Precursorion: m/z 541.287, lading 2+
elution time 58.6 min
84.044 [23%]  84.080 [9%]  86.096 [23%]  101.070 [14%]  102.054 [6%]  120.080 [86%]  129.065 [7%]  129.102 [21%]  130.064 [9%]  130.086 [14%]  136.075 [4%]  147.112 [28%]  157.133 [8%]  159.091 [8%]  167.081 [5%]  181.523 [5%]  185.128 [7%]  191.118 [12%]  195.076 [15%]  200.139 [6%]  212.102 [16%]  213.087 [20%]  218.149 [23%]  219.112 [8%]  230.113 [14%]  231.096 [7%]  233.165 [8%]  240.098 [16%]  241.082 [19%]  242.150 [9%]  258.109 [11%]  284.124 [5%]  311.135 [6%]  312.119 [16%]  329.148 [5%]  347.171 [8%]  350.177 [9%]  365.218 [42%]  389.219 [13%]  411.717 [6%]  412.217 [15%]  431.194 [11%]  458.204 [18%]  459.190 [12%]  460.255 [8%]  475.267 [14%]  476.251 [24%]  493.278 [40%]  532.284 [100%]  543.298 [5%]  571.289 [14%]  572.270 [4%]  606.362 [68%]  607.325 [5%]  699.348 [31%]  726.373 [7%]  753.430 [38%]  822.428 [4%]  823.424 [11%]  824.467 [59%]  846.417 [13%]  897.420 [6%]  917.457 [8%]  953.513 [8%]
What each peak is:
mz,ion
532.284,parent-H2O(2+)
120.080,imm F
606.362,y5
824.467,y7
365.218,y3
493.278,y4
753.430,y6
699.348,b6-H2O
147.112,y1
476.251,y4-NH3
86.096,imm L/I
84.044,imm E-H2O
218.149,y2
129.102,y1-H2O
241.082,b2-NH3
458.204,b4-H2O
240.098,b2-H2O
312.119,b3-NH3
230.113,a2
571.289,b5-H2O
475.267,y4-H2O
130.086,y1-NH3
101.070,a1
389.219,FIQ internal
846.417,b7-H2O
459.190,b4-NH3
191.118,AF-CO internal
258.109,b2
242.150,IQ internal
84.080,imm K-NH3
460.255,AFIQ internal
917.457,b8-H2O
953.513,y8
219.112,AF internal
347.171,QFA internal
311.135,b3-H2O
102.054,imm E
200.139,y2-H2O
329.148,b3
572.270,b5-NH3
Match: QEAFIQFAK (0.99)
Formula: C51H76N12O14; Calculated mass: 1080.5604 Da; Bonds covered: 8 of 8; Protein match: Uncharacterized protein (TGME49_231410, A0A125YYF7); Protein positions: 149-157

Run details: Taxon: Toxoplasma gondii ME49. Recorded for this sample: strain: ME49; extract: in-gel tryptic digest. Digestion: trypsin. Measurements were performed with Orbitrap Eclipse as the instrument.